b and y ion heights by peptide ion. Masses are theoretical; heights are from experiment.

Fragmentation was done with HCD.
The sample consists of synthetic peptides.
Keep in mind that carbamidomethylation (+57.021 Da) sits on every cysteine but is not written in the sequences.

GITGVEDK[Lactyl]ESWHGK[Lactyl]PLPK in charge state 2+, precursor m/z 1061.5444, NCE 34
[244.166,1.00] <y2>; [454.302,0.40] <y4>; [711.440,0.29] <y6>; [848.499,0.22] <y7>; [1121.610,0.21] <y9>; [171.113,0.16] <b2>; [1250.653,0.15] <y10>; [1694.838,0.13] <y13>
[329.182,0.12] <b4>; [147.113,0.11] <y1>; [1565.796,0.11] <y12>; [1034.578,0.09] <y8>; [654.419,0.08] <y5>; [428.250,0.08] <b5>; [1450.769,0.08] <y11>; [272.160,0.07] <b3>
[1668.786,0.07] <b14>; [1850.928,0.05] <y15>; [357.250,0.04] <y3>; [976.492,0.04] <y16 2+>; [1468.670,0.04] <b13>; [847.923,0.03] <y13 2+>; [1411.649,0.03] <b12>; [1878.923,0.03] <b16>
[783.402,0.03] <y12 2+>; [925.968,0.02] <y15 2+>; [557.293,0.02] <b6>; [1793.907,0.02] <y14>; [725.888,0.02] <y11 2+>; [897.457,0.02] <y14 2+>; [1951.976,0.02] <y16>; [1001.479,0.01] <b9>
[872.436,0.01] <b8>; [672.320,0.01] <b7>

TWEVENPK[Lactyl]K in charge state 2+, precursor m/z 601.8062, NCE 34
[347.229,1.00] <y2>; [147.113,0.31] <y1>; [444.282,0.16] <y3>; [288.134,0.11] <b2>; [915.478,0.09] <y7>; [687.367,0.05] <y5>; [558.325,0.04] <y4>; [786.436,0.02] <y6>
[1101.557,0.02] <y8>

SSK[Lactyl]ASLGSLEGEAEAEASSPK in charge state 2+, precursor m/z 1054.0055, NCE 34
[1461.670,1.00] <y15>; [1075.490,0.78] <y11>; [375.187,0.66] <b3>; [1204.533,0.64] <y12>; [244.166,0.50] <y2>; [489.267,0.50] <y5>; [446.225,0.41] <b4>; [331.198,0.36] <y3>
[1661.786,0.34] <y17>; [889.426,0.34] <y9>; [1317.617,0.33] <y13>; [689.346,0.31] <y7>; [1404.649,0.30] <y14>; [618.309,0.26] <y6>; [418.230,0.23] <y4>; [1574.754,0.23] <y16>
[818.389,0.20] <y8>; [1732.824,0.17] <y18>; [147.113,0.15] <y1>; [533.257,0.09] <b5>; [1018.469,0.08] <y10>

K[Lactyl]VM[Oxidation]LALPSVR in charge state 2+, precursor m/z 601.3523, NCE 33
[902.513,1.00] <y8>; [458.272,0.89] <y4>; [642.393,0.85] <y6>; [755.477,0.83] <y7>; [571.356,0.52] <y5>; [300.192,0.38] <b2>; [447.227,0.35] <b3>; [175.119,0.24] <y1>
[1001.581,0.14] <y9>; [560.311,0.10] <b4>; [631.348,0.09] <b5>; [361.219,0.05] <y3>; [451.760,0.03] <y8 2+>; [744.432,0.03] <b6>; [274.187,0.02] <y2>

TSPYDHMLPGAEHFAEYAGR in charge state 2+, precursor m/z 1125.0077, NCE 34
[1304.602,1.00] <y12>; [1417.686,0.28] <y13>; [832.329,0.21] <b7>; [1548.726,0.13] <y14>; [950.448,0.13] <y8>; [945.413,0.12] <b8>; [701.289,0.11] <b6>; [1207.549,0.10] <y11>
[466.241,0.09] <y4>; [666.321,0.07] <y6>; [175.119,0.07] <y1>; [843.396,0.05] <y15 2+>; [813.389,0.05] <y7>; [1030.968,0.04] <y18 2+>; [1150.528,0.04] <y10>; [595.283,0.04] <y5>
[1079.490,0.03] <y9>; [303.178,0.03] <y3>; [652.805,0.02] <y12 2+>

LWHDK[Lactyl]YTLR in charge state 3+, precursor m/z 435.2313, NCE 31
[175.119,1.00] <y1>; [595.801,0.51] <y8 2+>; [502.762,0.46] <y7 2+>; [300.171,0.37] <b2>; [867.457,0.35] <y6>; [389.251,0.28] <y3>; [552.314,0.21] <y4>; [288.203,0.19] <y2>
[752.430,0.14] <y5>; [434.232,0.13] <y6 2+>; [437.230,0.06] <b3>; [552.257,0.04] <b4>; [1004.516,0.03] <y7>; [195.129,0.03] <y3 2+>; [752.373,0.03] <b5>; [565.287,0.02] <b8 2+>
[376.690,0.01] <b5 2+>; [276.661,0.01] <y4 2+>; [376.719,0.01] <y5 2+>; [915.436,0.01] <b6>; [276.632,0.01] <b4 2+>